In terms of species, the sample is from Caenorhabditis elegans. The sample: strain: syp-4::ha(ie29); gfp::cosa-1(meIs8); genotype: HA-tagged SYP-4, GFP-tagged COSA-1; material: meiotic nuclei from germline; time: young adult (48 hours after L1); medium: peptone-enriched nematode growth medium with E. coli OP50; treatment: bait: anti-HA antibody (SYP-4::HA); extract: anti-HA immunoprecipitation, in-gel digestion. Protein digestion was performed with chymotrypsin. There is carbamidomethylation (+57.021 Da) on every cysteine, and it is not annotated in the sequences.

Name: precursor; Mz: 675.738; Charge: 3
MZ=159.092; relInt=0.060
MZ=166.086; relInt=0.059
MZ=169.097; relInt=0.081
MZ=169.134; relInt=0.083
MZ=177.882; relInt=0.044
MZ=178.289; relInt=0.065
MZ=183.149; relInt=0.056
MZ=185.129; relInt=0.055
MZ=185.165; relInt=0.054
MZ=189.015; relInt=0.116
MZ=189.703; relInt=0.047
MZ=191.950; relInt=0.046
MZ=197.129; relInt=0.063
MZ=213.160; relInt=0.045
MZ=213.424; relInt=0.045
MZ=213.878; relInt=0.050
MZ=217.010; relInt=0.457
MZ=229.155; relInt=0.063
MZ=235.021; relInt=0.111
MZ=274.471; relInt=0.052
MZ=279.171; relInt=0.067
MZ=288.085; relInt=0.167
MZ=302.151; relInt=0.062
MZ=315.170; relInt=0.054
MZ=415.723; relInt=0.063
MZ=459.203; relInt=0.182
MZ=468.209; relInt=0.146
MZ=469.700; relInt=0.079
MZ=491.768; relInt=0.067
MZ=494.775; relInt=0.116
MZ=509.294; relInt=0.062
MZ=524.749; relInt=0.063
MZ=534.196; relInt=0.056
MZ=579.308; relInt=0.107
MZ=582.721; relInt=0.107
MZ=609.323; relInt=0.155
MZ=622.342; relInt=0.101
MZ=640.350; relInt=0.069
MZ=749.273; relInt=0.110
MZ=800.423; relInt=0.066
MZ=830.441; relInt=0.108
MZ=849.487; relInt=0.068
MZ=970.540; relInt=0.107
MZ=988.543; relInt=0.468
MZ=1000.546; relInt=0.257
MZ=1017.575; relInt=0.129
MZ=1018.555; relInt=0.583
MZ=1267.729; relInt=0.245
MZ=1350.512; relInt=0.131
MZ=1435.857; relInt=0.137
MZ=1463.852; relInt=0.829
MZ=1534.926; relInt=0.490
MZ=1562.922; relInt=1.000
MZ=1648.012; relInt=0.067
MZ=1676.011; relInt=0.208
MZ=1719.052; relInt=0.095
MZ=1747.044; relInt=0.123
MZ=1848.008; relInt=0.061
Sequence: VRVIRPPNYTAPVVIALF
Probability: 0.75
Could also be: -
Measured neutral mass: 2024.192 Da
Peaks accounted for: 166.086 -> y1, 279.171 -> y2, 1267.729 -> b11, 1435.857 -> a13, 1463.852 -> b13, 1534.926 -> a14, 1562.922 -> b14, 1648.012 -> a15, 1676.011 -> b15, 1719.052 -> a16, 1747.044 -> b16